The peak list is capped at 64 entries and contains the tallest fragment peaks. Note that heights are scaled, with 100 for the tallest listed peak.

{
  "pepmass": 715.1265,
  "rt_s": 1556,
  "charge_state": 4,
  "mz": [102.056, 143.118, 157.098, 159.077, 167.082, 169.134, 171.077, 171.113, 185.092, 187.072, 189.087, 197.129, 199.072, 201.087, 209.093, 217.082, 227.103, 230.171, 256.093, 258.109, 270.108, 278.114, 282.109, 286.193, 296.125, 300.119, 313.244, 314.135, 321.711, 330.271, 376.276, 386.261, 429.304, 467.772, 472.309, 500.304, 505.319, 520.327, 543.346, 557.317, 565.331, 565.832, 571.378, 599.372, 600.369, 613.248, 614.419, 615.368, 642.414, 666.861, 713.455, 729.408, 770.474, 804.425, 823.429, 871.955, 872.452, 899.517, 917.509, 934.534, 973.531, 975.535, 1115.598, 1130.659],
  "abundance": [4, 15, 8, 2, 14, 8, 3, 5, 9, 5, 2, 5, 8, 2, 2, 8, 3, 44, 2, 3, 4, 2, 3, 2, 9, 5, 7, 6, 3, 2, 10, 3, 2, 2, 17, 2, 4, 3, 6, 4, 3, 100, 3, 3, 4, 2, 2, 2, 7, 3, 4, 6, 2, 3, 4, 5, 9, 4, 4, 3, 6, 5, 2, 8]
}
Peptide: AVNK(tmt)AGESEPSEPSDPVLC(cam)REK(tmt) [99%]
Modified residues: a TMT 6/10/11-plex tag on K4, carbamidomethylation on C19 and a TMT 6/10/11-plex tag on K22
Elemental formula: C115[13C]8H203N31[15N]2O42S
Calculated monoisotopic mass: 2856.4693 Da
Backbone bonds with an ion: 12 of 21
Protein: Titin (Ttn, A2ASS6)
Position in protein: 15848-15869
Taxon: Mus musculus
Order not shown by the fragments: A1-V2, N3-K4, S8-E9, S11-P13, S14-D15, P16-V17, L18-R20
Peak labels:
102.056 → E immonium
143.118 → a2
157.098 → internal-PS-28
159.077 → internal-GE-28
167.082 → internal-PS-18
169.134 → internal-PV-28
171.113 → b2
185.092 → internal-PS
187.072 → internal-GE
189.087 → internal-ES-28
197.129 → internal-PV
199.072 → internal-ES-18
209.093 → internal-EP-18
217.082 → internal-ES
227.103 → internal-EP
230.171 → cleaved tag
258.109 → internal-AGE
282.109 → internal-PSD-18
296.125 → internal-SEP-18
300.119 → internal-PSD
314.135 → internal-SEP
321.711 → b4^2
376.276 → y1
429.304 → internal-K(tmt)A
467.772 → y5^2
472.309 → internal-NK(tmt)
505.319 → y2
543.346 → internal-NK(tmt)A
557.317 → y7-17^2
565.832 → y7^2
571.378 → internal-VNK(tmt)
600.369 → internal-NK(tmt)AG
613.248 → internal-PSEPSD
614.419 → a4
615.368 → internal-K(tmt)AGE
642.414 → b4
666.861 → y9^2
713.455 → b5
770.474 → b6
804.425 → y4-17
823.429 → y12^2
871.955 → y13^2
872.452 → y13^2 isotope
899.517 → b7
917.509 → y5-17
934.534 → y5
1115.598 → b9
1130.659 → y7

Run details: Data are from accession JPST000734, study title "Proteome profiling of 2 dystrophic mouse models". Sampled organism(s): Mus musculus. Peptides were generated by digestion with trypsin. Instrument: Q Exactive; fragmentation: HCD.